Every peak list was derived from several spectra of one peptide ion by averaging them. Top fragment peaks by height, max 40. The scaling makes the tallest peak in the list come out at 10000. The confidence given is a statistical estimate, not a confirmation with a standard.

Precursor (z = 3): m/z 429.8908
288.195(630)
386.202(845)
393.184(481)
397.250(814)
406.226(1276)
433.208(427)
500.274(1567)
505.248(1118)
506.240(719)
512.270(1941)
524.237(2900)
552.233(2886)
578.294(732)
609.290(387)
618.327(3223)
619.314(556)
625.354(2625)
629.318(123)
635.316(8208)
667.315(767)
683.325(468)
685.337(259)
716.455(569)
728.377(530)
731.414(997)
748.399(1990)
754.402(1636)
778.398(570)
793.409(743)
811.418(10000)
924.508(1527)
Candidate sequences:
  YEAIGELDHIK (almost certain, 99%)
Modifications: none; Theoretical neutral mass: 1286.6507 Da; Share of listed intensity explained: 40%; Order not shown by the fragments: Y1-A3, H9-K11
Ions assigned: 811.42: y7; 625.35: y5; 512.27: y4; 754.40: y6; 924.51: y8; 406.23: y7++; 397.25: y3; 793.41: y7-H2O

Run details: Taxonomy: Zea mays. Acquired with CID fragmentation.